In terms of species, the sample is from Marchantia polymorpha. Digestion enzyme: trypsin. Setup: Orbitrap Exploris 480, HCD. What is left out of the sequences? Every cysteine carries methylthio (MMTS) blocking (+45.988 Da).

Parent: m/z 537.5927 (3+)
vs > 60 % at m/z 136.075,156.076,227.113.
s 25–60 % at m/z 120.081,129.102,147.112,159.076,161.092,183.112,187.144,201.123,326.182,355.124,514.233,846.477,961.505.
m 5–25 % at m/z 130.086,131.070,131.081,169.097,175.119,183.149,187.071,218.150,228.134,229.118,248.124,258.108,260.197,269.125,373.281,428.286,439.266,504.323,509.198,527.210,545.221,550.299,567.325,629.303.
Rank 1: EENATLADAEQIVAH, probability 90%
Elemental formula: C67H107N19O27
Theoretical neutral mass: 1609.7584 Da
Precursor mass error: -1.3 ppm
Matched intensity: 31%
Bonds covered: 6 of 14
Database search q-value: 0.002
Peaks accounted for: 156.076 y1, 227.113 y2, 258.108 internal-ADA, 326.182 y3, 355.124 b3-H2O, 439.266 y4, 527.210 b5-H2O, 545.221 b5, 550.299 y5-NH3, 567.325 y5